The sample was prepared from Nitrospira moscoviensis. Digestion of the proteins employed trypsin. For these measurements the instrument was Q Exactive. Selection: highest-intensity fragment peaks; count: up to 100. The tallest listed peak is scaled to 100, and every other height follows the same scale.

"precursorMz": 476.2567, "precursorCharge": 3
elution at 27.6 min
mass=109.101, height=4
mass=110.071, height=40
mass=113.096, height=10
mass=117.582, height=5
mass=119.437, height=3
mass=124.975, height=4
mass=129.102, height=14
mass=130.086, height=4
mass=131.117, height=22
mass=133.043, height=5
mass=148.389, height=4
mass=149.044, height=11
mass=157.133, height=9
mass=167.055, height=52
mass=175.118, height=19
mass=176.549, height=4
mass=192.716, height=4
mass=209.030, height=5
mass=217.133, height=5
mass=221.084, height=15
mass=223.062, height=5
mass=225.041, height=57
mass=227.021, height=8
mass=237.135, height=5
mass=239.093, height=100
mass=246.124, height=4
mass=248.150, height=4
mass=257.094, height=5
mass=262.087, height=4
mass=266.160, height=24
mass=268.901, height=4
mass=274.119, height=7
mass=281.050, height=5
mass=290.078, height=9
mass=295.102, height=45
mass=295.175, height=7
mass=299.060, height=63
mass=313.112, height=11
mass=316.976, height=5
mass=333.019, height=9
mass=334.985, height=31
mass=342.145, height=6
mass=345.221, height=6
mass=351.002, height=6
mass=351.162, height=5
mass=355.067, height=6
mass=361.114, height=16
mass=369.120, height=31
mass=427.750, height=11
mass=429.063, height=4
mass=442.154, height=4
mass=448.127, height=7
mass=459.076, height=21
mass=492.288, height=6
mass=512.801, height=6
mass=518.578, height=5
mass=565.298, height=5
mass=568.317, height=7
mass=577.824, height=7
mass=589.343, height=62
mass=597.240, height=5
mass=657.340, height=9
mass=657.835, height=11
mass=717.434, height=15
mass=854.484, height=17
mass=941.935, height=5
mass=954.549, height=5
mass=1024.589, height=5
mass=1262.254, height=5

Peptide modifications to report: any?
Yes, the peptide has carbamidomethylation on C2.

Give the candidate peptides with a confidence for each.
LC(+57.02)EAVHKPFAVR (prob. 0.99)

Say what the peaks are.
y5	589.343
immonium H	110.071
y1	175.118
y7	854.484
int(C(+57.02)EA)	361.114
y6	717.434
y7²⁺	427.750
y11²⁺	657.340
y5²⁺	295.175
y10-H2O²⁺	568.317
b2	274.119
y9²⁺	512.801
y4	492.288
y3	345.221
immonium C(cam)	133.043
y9	1024.589
a2	246.124

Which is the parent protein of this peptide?
Uncharacterized protein (NITMOv2_1331, A0A0K2GA57), residues 420 to 431.

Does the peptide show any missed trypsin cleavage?
It has none.

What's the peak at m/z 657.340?
Ion y11²⁺ is the peak at m/z 657.340: the last 11 residues (CEAVHKPFAVR), charge 2+.